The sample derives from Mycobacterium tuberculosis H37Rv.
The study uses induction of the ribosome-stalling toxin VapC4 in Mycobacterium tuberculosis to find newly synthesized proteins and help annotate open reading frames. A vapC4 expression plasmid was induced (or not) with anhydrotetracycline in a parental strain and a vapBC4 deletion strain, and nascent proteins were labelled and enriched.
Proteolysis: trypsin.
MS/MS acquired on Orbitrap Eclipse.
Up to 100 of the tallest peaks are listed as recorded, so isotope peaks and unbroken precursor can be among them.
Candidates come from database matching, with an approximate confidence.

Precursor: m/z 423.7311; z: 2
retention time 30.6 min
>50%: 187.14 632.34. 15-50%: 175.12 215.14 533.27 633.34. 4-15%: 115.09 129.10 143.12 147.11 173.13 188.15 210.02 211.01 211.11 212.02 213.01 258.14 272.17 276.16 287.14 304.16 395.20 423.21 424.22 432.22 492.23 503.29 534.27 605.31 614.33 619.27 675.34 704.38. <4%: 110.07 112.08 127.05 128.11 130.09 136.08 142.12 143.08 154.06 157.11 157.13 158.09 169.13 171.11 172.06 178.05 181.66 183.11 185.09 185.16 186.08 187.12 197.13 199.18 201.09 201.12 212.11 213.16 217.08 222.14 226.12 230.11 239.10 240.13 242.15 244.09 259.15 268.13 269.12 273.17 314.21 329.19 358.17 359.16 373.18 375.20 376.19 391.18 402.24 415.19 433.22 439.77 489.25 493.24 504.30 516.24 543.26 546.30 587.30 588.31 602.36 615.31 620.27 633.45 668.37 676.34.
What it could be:
#1 AAVLTDEK (prob. 90%)
Theoretical neutral mass: 845.4494 Da; Intensity explained: 10%; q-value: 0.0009; Protein: Leucine--tRNA ligase (leuS, P9WFV1); Position in protein: 937-944; Organism: Mycobacterium tuberculosis; Stretches of unproven order: none
Peak identities: 492.23 y4, 605.31 y5, 276.16 y2, 258.14 y2-H2O, 115.09 a2, 129.10 y1-H2O, 704.38 y6, 147.11 y1, 391.18 y3, 242.15 b3, 130.09 y1-NH3, 587.30 y5-H2O, 143.08 b2, 373.18 y3-H2O, 493.24 y4 13C
Further peaks fit a co-eluting peptide: TIVTGAER (2+), giving 175.12 y1, 215.14 b2, 304.16 y2, 314.21 b3, 375.20 y3, 432.22 y4, 533.27 y5, 632.34 y6